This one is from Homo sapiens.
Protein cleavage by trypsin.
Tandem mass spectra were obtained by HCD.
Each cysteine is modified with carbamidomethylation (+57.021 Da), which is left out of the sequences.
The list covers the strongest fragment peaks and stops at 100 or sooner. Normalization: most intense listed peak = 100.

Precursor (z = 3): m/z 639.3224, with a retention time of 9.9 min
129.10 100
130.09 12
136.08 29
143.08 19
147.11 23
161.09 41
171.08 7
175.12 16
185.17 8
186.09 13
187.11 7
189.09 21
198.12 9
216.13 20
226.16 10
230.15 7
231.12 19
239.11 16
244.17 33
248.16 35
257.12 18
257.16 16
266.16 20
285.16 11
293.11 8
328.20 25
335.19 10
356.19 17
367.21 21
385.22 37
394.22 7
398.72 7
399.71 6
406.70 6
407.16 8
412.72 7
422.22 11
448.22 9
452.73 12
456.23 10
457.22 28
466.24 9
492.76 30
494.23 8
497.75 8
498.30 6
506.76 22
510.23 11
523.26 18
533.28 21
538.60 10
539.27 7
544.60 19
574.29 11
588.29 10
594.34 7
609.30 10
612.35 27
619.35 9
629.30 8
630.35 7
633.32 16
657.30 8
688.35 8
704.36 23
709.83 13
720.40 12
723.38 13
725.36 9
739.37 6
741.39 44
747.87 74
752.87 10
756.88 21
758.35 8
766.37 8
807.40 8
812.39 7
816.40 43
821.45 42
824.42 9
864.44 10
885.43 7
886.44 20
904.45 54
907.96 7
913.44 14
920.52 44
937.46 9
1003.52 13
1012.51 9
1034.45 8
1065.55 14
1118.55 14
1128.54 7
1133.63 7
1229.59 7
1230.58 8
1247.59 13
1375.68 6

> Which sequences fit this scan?
TSSKHKEDVYENLHTK
ID confidence: firm, 99%
Other contenders: -

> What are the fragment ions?
m/z 129.10: y1-H2O
m/z 130.09: y1-NH3
m/z 136.08: Y immonium
m/z 147.11: y1
m/z 161.09: a2
m/z 171.08: b2-H2O
m/z 189.09: b2
m/z 198.12: internal SK-H2O
m/z 216.13: internal SK
m/z 230.15: y2-H2O
m/z 239.11: internal HT
m/z 248.16: y2
m/z 266.16: internal KH
m/z 293.11: internal YE
m/z 335.19: b6^2+
m/z 367.21: y3-H2O
m/z 385.22: y3
m/z 399.71: b7^2+
m/z 407.16: internal YEN
m/z 448.22: b8-H2O^2+
m/z 452.73: y7^2+
m/z 457.22: b8^2+
m/z 466.24: internal NLHT
m/z 494.23: internal ENLH
m/z 497.75: b9-H2O^2+
m/z 498.30: y4
m/z 506.76: b9^2+
m/z 510.23: internal HKED
m/z 523.26: b5-H2O
m/z 588.29: b10^2+
m/z 594.34: y5-H2O
m/z 612.35: y5
m/z 633.32: precursor-H2O^3+
m/z 688.35: y11^2+
m/z 709.83: b12^2+
m/z 723.38: y6-H2O
m/z 741.39: y6
m/z 747.87: y12-H2O^2+
m/z 756.88: y12^2+
m/z 766.37: b13^2+
m/z 864.44: y14^2+
m/z 885.43: b15^2+
m/z 886.44: y7-H2O
m/z 904.45: y7
m/z 907.96: y15^2+
m/z 913.44: b8
m/z 1003.52: y8
m/z 1012.51: b9
m/z 1118.55: y9
m/z 1229.59: y10-H2O
m/z 1230.58: y10-H2O isotope
m/z 1247.59: y10
m/z 1375.68: y11

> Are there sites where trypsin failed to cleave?
Cleavage did not occur after K4 and K6; the total is 2.

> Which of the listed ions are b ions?
b2, b6, b7, b8, b9, b10, b12, b13 and b15.